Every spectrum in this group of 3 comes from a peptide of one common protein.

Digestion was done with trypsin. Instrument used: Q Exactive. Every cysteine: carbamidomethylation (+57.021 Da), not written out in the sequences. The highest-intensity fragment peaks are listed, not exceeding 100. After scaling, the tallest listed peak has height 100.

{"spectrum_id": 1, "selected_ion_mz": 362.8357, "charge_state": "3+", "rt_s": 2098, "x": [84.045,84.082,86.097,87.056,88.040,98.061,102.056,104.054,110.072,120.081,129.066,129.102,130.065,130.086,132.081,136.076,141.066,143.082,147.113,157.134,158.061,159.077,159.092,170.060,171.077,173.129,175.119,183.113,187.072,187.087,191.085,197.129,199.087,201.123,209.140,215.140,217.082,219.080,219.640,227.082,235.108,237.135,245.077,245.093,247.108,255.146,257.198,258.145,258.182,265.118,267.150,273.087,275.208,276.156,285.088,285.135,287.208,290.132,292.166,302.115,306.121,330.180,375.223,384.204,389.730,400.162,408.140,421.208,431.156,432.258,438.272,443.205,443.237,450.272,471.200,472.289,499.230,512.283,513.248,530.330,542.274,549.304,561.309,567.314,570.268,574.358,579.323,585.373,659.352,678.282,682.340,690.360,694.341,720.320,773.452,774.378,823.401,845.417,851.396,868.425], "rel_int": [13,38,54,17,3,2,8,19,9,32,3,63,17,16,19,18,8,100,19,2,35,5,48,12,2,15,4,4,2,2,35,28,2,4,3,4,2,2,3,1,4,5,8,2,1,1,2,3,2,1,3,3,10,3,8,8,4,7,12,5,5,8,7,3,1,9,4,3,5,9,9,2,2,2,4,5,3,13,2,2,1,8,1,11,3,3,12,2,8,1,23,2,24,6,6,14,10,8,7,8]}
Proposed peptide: SMWDEYKK (prob. 0.99)
Fragment assignments: y1 (147.11), y2 (275.21), y3 (438.27), y3²⁺ (219.64), y4 (567.31), y5 (682.34), y6 (868.43), b2 (219.08), y1-H2O (129.10), y1-NH3 (130.09), y2-H2O (257.20), y2-NH3 (258.18), y4-H2O (549.30), y6-NH3 (851.40), a2 (191.09), DEY internal (408.14), EYK internal (421.21), WDE internal (431.16), E-H2O immonium (84.05), K-NH3 immonium (84.08), D immonium (88.04), E immonium (102.06), M immonium (104.05), Y immonium (136.08), W immonium (159.09)

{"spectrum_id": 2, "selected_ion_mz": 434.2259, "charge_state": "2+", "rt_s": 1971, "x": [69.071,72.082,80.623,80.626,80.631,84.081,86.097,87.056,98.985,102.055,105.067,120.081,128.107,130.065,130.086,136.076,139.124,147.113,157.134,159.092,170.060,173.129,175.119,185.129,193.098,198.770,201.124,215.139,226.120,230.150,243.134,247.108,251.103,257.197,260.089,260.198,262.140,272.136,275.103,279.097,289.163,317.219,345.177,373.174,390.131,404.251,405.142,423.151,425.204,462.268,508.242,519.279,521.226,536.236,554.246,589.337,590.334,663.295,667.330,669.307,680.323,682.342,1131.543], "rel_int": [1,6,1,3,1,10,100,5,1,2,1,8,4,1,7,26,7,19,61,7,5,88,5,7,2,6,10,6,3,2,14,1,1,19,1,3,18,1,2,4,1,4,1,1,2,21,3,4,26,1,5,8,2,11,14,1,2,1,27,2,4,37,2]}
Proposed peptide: SIIEYDK (prob. 0.98)
Fragment assignments: y1 (147.11), y2 (262.14), y3 (425.20), y4 (554.25), y5 (667.33), b2 (201.12), y1-NH3 (130.09), y4-H2O (536.24), a2 (173.13), IE-CO internal (215.14), IE internal (243.13), YD-CO internal (251.10), YD internal (279.10), IEYD internal (521.23), K-NH3 immonium (84.08), L/I immonium (86.10), E immonium (102.06), Y immonium (136.08)
Probably co-isolated: AIYDSGIK [z=2] - b2 (185.13), y2 (260.20), y3 (317.22), y4 (404.25), y5 (519.28), y6 (682.34)

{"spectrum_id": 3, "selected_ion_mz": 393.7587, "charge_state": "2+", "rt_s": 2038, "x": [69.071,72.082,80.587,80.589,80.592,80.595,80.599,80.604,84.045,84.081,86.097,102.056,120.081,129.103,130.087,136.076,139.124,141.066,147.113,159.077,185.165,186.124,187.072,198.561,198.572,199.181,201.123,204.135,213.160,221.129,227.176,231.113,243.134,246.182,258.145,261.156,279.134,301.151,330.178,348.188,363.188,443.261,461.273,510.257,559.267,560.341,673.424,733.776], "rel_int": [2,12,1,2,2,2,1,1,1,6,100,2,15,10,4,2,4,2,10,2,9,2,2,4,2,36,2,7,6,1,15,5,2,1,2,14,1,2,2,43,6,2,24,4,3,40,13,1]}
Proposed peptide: ILVISGGK (prob. 0.99)
Fragment assignments: y1 (147.11), y2 (204.14), y3 (261.16), y4 (348.19), y5 (461.27), y6 (560.34), y7 (673.42), b2 (227.18), y1-H2O (129.10), y1-NH3 (130.09), y2-H2O (186.12), y4-H2O (330.18), y5-H2O (443.26), a2 (199.18), LV-CO internal (185.17), IS internal (201.12), LV internal (213.16), ISG internal (258.15), V immonium (72.08), K-NH3 immonium (84.08), L/I immonium (86.10)

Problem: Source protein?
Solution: ABC transporter ATP-binding protein (FUT82_14270, A0A0B7GV16, Treponema phagedenis).

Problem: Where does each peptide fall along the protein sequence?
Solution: SIIEYDK (235-241), ILVISGGK (551-558), SMWDEYKK (577-584).

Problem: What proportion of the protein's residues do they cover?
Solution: Coverage by residue: 23 of 598 (4%).